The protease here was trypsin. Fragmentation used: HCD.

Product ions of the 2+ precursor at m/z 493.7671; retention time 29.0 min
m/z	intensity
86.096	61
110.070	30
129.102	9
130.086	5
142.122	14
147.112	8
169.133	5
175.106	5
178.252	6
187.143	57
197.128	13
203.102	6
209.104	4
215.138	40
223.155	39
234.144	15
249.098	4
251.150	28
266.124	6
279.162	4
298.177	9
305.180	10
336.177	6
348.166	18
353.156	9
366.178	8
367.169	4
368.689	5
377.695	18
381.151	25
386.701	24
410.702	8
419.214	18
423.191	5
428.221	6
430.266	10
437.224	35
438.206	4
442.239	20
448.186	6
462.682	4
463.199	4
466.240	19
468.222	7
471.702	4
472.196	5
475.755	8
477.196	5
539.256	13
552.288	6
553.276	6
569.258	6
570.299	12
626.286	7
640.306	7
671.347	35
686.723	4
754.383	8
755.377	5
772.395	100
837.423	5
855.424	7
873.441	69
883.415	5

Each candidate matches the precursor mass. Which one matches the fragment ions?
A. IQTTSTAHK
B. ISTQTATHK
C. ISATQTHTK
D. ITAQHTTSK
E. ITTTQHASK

The answer is ITTTQHASK, option E.

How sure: 0.99
What each peak is:
y7	772.395
y8	873.441
imm L/I	86.096
a2	187.143
b2	215.138
y6	671.347
y8++	437.224
imm H	110.070
y7++	386.701
y4	442.239
y7-H2O++	377.695
y2	234.144
b2-H2O	197.128
y5	570.299
y3	305.180
b3-H2O	298.177
y1-H2O	129.102
y1	147.112
y7-H2O	754.383
y8-H2O	855.424
internal TTQH	468.222
y5-NH3	553.276
internal TT	203.102
y6++	336.177
y5-H2O	552.288
internal QH	266.124
y8-H2O++	428.221
y1-NH3	130.086
internal TT-CO	175.106
internal TQH	367.169
internal TQHA	438.206
internal HA	209.104